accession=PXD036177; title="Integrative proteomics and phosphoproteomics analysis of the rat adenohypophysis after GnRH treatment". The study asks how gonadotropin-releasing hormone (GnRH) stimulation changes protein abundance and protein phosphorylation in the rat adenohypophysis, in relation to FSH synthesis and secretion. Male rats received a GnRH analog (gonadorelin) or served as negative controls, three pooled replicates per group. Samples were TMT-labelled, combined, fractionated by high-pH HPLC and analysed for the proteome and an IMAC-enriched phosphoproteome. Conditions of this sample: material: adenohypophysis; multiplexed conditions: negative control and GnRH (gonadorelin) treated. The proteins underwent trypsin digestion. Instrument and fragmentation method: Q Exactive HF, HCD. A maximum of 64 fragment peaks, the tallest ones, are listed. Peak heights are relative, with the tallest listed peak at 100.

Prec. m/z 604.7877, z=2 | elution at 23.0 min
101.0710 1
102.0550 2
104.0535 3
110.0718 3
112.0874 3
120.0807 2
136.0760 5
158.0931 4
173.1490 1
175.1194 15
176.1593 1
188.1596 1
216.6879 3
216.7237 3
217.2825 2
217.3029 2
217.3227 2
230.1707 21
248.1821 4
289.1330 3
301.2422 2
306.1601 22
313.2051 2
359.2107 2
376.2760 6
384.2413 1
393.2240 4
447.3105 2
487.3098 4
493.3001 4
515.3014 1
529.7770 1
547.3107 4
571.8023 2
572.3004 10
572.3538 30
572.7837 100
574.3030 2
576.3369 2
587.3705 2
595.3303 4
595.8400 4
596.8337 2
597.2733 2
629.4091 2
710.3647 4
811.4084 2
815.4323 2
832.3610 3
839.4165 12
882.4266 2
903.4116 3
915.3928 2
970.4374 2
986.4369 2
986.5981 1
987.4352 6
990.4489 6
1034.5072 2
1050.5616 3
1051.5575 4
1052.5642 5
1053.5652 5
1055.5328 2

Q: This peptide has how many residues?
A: It has 7 residues.

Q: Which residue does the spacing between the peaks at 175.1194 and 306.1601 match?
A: Here the gap is 131.0407, a match for methionine (M) with its residue mass of 131.0405.

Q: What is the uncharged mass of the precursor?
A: 1207.561 Da, the result of (m/z minus 1.00728) times 2.

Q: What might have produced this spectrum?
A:
1. [+229.1629]-M[+15.9949]AYYEMR (95%)

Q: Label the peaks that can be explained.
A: 102.0550: immonium E, 104.0535: immonium M, 112.0874: immonium R-NH3, 136.0760: immonium Y, 158.0931: y1-NH3, 175.1194: y1, 230.1707: cleaved tag, 289.1330: y2-NH3, 306.1601: y2, 384.2413: b2-CH4SO, 547.3107: b3-CH4SO, 572.7837: precursor-CH4SO++, 832.3610: y6, 839.4165: b5-CH4SO, 903.4116: b5

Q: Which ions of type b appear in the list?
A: b5.

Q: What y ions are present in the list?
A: y1, y2 and y6.